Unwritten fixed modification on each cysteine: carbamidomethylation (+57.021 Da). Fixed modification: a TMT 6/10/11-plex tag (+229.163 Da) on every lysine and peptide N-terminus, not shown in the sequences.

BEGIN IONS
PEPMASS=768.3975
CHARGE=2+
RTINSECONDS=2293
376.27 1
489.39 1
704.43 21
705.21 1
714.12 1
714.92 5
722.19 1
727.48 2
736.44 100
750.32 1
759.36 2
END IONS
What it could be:
* SM[+15.9949]M[+15.9949]YSGELK, fairly high, 90%
Chemical formula: C60[13C]8H112N12[15N]2O21S2
Calculated monoisotopic mass: 1534.7777 Da
Precursor mass error: +1.8 ppm
Matched intensity: 3%
Bonds covered: 2 of 8
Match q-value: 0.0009
Source protein: Inosine-5'-monophosphate dehydrogenase 1 (IMPDH1, P20839)
Observed mass: 1534.780 Da
Peak labels:
mz,ion
759.36,precursor-H2O^2
489.39,y2
376.27,y1

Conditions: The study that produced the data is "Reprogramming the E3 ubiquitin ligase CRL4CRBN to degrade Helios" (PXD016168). The sample was taken from Homo sapiens. Digestion enzyme: trypsin. Acquisition: CID on Orbitrap Fusion Lumos. Fragment masses are of low resolution, good to about 0.5 m/z.